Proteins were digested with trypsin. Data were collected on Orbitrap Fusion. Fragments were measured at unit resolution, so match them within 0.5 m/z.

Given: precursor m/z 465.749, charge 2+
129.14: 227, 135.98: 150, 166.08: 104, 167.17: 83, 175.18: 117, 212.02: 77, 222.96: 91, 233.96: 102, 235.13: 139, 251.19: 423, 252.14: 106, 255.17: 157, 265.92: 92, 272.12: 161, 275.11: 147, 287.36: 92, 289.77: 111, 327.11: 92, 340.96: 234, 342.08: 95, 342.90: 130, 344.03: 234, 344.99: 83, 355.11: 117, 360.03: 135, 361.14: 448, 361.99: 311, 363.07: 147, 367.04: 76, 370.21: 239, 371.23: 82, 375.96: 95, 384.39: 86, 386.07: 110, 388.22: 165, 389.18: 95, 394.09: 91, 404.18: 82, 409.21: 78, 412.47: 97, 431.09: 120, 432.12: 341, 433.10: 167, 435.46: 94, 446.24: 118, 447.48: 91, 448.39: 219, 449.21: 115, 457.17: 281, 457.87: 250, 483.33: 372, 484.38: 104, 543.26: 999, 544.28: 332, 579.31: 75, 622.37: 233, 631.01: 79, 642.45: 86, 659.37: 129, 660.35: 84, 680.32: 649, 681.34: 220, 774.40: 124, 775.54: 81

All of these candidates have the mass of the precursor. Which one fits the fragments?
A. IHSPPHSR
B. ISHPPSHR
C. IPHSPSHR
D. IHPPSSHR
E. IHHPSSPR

It is E, IHHPSSPR.

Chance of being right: 0.99
Peaks accounted for: 175.18 y1, 251.19 b2, 272.12 y2, 370.21 b3-H2O, 371.23 b3-H2O M+1, 388.22 b3, 409.21 y7(2+), 446.24 y4, 543.26 y5, 544.28 y5 M+1, 659.37 b6, 680.32 y6, 681.34 y6 M+1